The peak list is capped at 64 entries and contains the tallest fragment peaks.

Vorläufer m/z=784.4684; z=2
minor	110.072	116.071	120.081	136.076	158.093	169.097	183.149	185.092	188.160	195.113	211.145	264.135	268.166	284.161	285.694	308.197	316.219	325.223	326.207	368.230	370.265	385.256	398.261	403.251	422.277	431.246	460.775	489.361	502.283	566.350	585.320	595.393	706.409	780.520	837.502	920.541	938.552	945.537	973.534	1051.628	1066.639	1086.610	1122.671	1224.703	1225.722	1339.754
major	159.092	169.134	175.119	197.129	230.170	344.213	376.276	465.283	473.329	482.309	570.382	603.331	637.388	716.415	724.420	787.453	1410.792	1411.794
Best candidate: [TMT6plex]-NSATLAWLPPLR (confidence 0.99)
Modified residues: a TMT 6/10/11-plex tag on the N-terminus; Elemental formula: C70[13C]4H119N18[15N]O18; Precursor mass error: +8.8 ppm; Backbone bonds with an ion: 10 of 11; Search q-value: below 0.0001; From protein: Titin (Ttn, A2ASS6)
Marked peaks: 175.12 y1 +R; 385.26 y3 +PL; 482.31 y4 +P; 595.39 y5 +L; 1066.64 y9; 1224.70 y11 +SA; 344.21 b1 +[TMT6plex]-N; 431.25 b2 +S; 502.28 b3 +A; 603.33 b4 +T; 716.42 b5 +L; 787.45 b6 +A; 973.53 b7 +W; 1086.61 b8 +L; 158.09 y1-17; 368.23 y3-17; 465.28 y4-17; 585.32 b4-18; 316.22 a1; 403.25 a2; 945.54 a7; 308.20 internal-LPP; 159.09 W immonium; 230.17 tag ion

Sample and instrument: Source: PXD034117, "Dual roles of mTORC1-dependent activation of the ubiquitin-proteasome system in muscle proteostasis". The sample was taken from Mus musculus. Proteomics of mouse muscle with chronic mTORC1 stimulation through muscle-specific Tsc1 deletion, with or without PKB/Akt stimulation, compared with controls. The study tests how mTORC1 drives ubiquitin-proteasome system stimulation and muscle atrophy. The sample: material: skeletal muscle. Protein cleavage by trypsin. The peptides were measured on Q Exactive HF.